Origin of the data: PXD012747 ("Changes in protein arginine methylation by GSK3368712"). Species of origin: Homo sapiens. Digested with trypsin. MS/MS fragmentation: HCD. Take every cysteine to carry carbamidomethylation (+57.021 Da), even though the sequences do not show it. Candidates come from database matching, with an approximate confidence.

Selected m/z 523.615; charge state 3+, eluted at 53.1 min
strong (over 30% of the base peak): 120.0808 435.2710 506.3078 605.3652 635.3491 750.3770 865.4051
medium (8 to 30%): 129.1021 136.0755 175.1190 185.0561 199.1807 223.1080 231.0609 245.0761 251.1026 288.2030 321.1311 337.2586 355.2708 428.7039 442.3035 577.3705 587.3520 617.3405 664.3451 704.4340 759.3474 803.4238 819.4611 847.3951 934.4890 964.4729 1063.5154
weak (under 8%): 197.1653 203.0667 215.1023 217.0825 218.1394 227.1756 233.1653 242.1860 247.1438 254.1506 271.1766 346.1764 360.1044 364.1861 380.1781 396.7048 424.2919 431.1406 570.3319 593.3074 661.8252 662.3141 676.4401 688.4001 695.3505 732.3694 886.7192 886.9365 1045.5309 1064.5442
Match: KLLSYVDDEAFIR (confident)
Modifications: none
Elemental formula: C72H113N17O22
Monoisotopic mass: 1567.8246 Da
Explained intensity: 82%
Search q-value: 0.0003
Annotated peaks: 506.31 [y4], 865.41 [y7], 435.27 [y3], 605.37 [b5], 635.35 [y5], 750.38 [y6], 120.08 [imm(F)], 288.20 [y2], 175.12 [y1], 934.49 [b8], 704.43 [b6], 136.08 [imm(Y)], 199.18 [internal-LL-CO], 587.35 [b5-H2O], 355.27 [b3], 819.46 [b7], 617.34 [y5-H2O], 847.40 [y7-H2O], 337.26 [b3-H2O], 245.08 [internal-DE], 251.10 [internal-SY], 442.30 [b4], 577.37 [a5], 223.11 [internal-SY-CO], 964.47 [y8], 231.06 [internal-DD], 424.29 [b4-H2O], 227.18 [internal-LL], 360.10 [internal-DDE], 271.18 [y2-NH3], 217.08 [internal-DE-CO], 676.44 [a6], 218.14 [y3^2+], 364.19 [internal-LSY], 215.10 [internal-VD], 203.07 [internal-DD-CO], 431.14 [internal-DDEA], 346.18 [internal-LSY-H2O], 732.37 [y6-H2O], 242.19 [b2]